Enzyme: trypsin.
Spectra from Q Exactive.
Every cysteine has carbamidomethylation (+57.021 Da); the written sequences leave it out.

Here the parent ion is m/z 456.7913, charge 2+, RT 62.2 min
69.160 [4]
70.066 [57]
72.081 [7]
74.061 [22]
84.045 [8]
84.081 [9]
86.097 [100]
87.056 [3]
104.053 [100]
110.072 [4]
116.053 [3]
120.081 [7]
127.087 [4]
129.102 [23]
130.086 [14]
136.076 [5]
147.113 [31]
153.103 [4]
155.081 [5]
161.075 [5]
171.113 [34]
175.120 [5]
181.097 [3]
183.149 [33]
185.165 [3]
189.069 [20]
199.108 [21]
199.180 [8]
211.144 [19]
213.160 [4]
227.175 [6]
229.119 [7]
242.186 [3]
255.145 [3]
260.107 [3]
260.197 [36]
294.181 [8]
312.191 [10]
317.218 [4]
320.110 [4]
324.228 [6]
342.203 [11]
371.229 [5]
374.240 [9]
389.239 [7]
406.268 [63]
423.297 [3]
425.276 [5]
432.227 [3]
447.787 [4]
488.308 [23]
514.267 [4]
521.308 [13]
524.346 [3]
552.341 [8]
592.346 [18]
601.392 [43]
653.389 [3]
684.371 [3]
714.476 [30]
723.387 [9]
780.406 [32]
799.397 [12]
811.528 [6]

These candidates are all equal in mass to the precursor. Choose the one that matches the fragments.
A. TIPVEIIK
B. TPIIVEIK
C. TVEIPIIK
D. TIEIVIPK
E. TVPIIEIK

TPIIVEIK (B).

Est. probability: 0.99
Peak labels: 70.066 [Imm-P], 72.081 [Imm-V], 74.061 [a1], 84.045 [Imm-E-H2O], 84.081 [Imm-K-NH3], 86.097 [Imm-L/I], 129.102 [y1-H2O], 130.086 [y1-NH3], 147.113 [y1], 171.113 [a2], 181.097 [b2-H2O], 183.149 [internal-PI-CO], 185.165 [internal-IV-CO], 199.108 [b2], 199.180 [internal-II-CO], 211.144 [internal-PI], 213.160 [internal-IV], 227.175 [internal-II], 229.119 [internal-VE], 242.186 [y2-H2O], 260.197 [y2], 294.181 [b3-H2O], 312.191 [b3], 324.228 [internal-PII], 342.203 [internal-IVE], 371.229 [y3-H2O], 389.239 [y3], 406.268 [y7^2], 423.297 [internal-PIIV], 425.276 [b4], 447.787 [precursor-H2O^2], 488.308 [y4], 524.346 [b5], 552.341 [internal-PIIVE], 601.392 [y5], 653.389 [b6], 714.476 [y6], 811.528 [y7]